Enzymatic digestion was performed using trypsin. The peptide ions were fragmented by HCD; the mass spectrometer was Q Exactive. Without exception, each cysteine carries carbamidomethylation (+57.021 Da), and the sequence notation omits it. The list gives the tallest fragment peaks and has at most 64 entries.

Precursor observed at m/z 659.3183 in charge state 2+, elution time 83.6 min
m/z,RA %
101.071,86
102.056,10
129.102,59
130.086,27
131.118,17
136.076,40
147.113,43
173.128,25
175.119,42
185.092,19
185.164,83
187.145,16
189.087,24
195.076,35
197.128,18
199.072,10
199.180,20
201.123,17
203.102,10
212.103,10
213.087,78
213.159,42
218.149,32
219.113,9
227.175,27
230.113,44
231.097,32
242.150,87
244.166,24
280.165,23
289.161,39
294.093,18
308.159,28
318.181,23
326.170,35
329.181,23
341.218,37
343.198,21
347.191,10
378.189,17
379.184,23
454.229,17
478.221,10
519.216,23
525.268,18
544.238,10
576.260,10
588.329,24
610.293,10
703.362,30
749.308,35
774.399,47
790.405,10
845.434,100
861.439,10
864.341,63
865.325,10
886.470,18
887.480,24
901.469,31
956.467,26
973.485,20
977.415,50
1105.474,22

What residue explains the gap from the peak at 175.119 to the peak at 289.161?
It works out to 114.042, which fits asparagine (N) (residue mass 114.043).

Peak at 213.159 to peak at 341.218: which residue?
That is a gap of 128.059, so it matches glutamine (Q) (residue mass 128.059).

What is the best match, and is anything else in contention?
- VLQLDTEDDNR (prob. 99%)

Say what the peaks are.
Q immonium 101.071; E immonium 102.056; y1 175.119; a2 185.164; b2 213.159; y2 289.161; b3 341.218; y4 519.216; y9-H2O^2+ 544.238; y6 749.308; y8 977.415; y9 1105.474

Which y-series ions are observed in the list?
y1, y2, y4, y6, y8 and y9.

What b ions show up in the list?
b2 and b3.